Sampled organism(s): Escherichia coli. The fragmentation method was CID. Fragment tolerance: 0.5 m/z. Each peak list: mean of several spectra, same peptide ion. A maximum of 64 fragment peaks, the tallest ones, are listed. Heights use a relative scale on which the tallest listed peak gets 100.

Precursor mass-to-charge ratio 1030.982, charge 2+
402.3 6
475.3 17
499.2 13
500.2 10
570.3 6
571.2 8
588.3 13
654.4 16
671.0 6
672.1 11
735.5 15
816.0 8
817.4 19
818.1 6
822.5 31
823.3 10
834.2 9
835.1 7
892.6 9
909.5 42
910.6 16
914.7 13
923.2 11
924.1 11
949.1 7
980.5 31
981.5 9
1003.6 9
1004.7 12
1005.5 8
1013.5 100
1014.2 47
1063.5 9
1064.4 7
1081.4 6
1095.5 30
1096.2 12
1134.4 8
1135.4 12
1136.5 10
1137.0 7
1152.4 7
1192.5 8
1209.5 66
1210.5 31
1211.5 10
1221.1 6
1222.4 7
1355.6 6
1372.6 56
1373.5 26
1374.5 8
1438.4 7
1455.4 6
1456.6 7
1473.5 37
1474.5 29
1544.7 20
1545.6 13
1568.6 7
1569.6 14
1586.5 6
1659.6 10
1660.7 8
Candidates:
- QSWDATYNDASSFLNTLK (prob. 0.99)
Modifications: none; Molecular formula: C91H133N23O32; Calculated mass: 2059.9487 Da; Cleavages seen: 10 of 17; From protein: Probable deoxycholate-binding periplasmic protein YgiS (ygiS, Q46863); Protein positions: 432-449
Assigned peaks: 1209.5 y11 | 1372.6 y12 | 909.5 y8 | 1473.5 b13 or y13 | 1210.5 y11 13C | 980.5 y9 | 822.5 y7 | 1095.5 y10 | 1373.5 y12 13C | 1544.7 y14 | 475.3 y4 | 910.6 y8 13C | 735.5 y6 | 1569.6 b14-NH3 | 1545.6 y14 13C | 499.2 b4-H2O | 588.3 y5 or b5 | 1135.4 b10-NH3 | 672.1 b6-NH3 | 1136.5 b10-NH3 13C | 1659.6 y15 | 1063.5 b9-H2O | 981.5 y9 13C | 834.2 b7-H2O | 571.2 b5-NH3 | 1134.4 b10-H2O | 1192.5 y11-NH3 | 1660.7 y15 13C | 1222.4 b11-NH3 | 1568.6 b14-H2O | 1152.4 b10 | 1355.6 y12-NH3 | 402.3 b3 | 1081.4 b9 | 1586.5 b14 | 1455.4 b13-H2O